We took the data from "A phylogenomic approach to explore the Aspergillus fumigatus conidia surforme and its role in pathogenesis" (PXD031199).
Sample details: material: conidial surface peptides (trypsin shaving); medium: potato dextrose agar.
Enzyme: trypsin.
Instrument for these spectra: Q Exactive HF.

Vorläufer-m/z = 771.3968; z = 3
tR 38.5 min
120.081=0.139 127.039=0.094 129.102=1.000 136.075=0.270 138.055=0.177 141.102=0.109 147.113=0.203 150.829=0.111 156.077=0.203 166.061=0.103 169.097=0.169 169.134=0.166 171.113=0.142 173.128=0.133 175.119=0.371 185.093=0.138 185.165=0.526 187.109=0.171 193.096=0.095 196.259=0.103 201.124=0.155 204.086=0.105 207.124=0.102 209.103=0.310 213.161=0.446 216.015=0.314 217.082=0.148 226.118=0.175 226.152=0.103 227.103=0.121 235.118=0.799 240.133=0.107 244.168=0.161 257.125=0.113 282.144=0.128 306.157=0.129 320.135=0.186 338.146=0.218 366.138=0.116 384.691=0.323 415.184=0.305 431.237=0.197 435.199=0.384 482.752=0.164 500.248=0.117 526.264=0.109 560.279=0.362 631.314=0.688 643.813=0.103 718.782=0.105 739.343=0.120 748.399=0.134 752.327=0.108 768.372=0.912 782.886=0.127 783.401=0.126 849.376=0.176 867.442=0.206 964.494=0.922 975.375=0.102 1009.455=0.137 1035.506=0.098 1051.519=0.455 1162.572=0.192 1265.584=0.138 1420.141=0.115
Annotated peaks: 175.119: y1; 431.237: y3; 560.279: y4; 631.314: y5; 768.372: y6; 384.691: y6^2; 867.442: y7; 964.494: y8; 482.752: y8^2; 1051.519: y9; 526.264: y9^2; 782.886: y14^2; 213.161: b2; 748.399: b7; 1162.572: b11; 185.165: a2; 169.097: internal VS-H2O; 173.128: internal VT-CO; 185.093: internal SP; 187.109: internal VS; 201.124: internal VT; 207.124: internal PH-CO; 209.103: internal HA; 217.082: internal TD; 227.103: internal EP; 235.118: internal PH; 257.125: internal QQ; 306.157: internal PHA; 320.135: internal HAE-H2O; 338.146: internal HAE; 415.184: internal PTTD; 435.199: internal PHAE
Sequences that fit:
  LVTPHAEPTTDVSPVHAEQQR	0.90
Precursor error: +5.6 ppm | Matched intensity: 64% | Backbone bonds with an ion: 11 of 20 | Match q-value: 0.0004 | Precursor neutral mass: 2311.169 Da